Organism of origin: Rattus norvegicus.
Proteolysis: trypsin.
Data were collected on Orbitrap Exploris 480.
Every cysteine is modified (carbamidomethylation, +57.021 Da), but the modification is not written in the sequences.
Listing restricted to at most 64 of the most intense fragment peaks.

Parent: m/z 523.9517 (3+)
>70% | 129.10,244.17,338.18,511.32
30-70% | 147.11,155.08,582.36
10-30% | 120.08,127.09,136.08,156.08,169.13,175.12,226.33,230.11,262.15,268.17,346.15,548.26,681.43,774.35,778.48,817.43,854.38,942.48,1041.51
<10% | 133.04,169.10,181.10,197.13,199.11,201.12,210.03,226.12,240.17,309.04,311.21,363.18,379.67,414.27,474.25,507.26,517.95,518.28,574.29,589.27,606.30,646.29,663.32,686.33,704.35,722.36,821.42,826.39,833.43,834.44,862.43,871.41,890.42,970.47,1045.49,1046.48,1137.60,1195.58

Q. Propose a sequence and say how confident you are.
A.
1. EPHKDQGPVAPGLPK (almost certain)

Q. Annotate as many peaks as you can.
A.
244.17: y2
129.10: y1-H2O
511.32: y5
147.11: y1
582.36: y6
268.17: PVA internal
778.48: y8
1041.51: b10-H2O
774.35: b7-H2O
346.15: b3-H2O
681.43: y7
226.12: APG internal
518.28: prec-H2O^3 M+1
589.27: b5-H2O
663.32: PHKDQG internal
970.47: b9-H2O
414.27: y4
871.41: b8-H2O
606.30: PHKDQ internal
199.11: a2
474.25: b4-H2O
1195.58: b12-H2O
517.95: prec-H2O^3

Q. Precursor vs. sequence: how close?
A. Since the calculated m/z is 523.9510, the error works out to +1.4 ppm.

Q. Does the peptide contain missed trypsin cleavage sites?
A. The chain stayed uncut after K4, which makes 1.

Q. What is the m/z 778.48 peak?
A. m/z 778.48 is labelled y8, which refers to the last 8 residues (PVAPGLPK), charge 1+.

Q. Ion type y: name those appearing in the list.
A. y1, y2, y4, y5, y6, y7 and y8.